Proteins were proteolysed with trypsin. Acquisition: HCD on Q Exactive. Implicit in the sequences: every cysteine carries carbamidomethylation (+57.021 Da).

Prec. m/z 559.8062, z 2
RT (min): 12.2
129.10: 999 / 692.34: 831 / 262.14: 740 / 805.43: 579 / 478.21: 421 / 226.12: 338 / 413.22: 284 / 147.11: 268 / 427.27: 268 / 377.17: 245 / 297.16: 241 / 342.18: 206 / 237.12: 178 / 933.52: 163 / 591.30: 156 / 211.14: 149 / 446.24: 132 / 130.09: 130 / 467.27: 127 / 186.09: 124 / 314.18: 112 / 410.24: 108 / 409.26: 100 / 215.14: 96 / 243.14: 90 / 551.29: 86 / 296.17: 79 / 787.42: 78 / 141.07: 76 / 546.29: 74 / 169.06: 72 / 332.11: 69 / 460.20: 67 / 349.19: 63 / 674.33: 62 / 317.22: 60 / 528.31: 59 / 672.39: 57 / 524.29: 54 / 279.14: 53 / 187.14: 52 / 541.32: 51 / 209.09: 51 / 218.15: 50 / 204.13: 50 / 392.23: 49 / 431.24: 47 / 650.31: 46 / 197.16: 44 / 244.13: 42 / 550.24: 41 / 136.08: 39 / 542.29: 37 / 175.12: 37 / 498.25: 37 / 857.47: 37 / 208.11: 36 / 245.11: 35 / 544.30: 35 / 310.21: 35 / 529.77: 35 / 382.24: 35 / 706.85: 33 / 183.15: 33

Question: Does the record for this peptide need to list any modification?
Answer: Yes: deamidation on N8.

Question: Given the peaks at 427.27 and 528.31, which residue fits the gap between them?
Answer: Between the peaks lies a gap of 101.04, matching threonine (T), for which the residue mass is 101.05.

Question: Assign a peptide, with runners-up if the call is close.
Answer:
1. ANKITITN[Deamidated]DK 99%

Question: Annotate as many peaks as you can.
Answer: y1 +K 147.11, y2 +D 262.14, y3 +N[Deamidated] 377.17, y4 +T 478.21, y5 +I 591.30, y6 +T 692.34, y7 +I 805.43, y8 +K 933.52, y8++ 467.27, y9++ +N 524.29, b2 +AN 186.09, b3 +K 314.18, b4 +I 427.27, b5 +T 528.31, b8 +ITN[Deamidated] 857.47, y1-H2O 129.10, y1-NH3 130.09, y2-H2O 244.13, y2-NH3 245.11, y4-H2O 460.20, y6-H2O 674.33, y7-H2O 787.42, b2-NH3 169.06, b3-H2O 296.17, b3-NH3 297.16, b4-H2O 409.26, b4-NH3 410.24, prec-NH3++ 551.29, int IT-CO 187.14, int IT 215.14, int NK 243.14, int TN[Deamidated]D 332.11

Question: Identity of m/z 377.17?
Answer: What appears at m/z 377.17 is y3, namely the last 3 residues (NDK), charge 1+.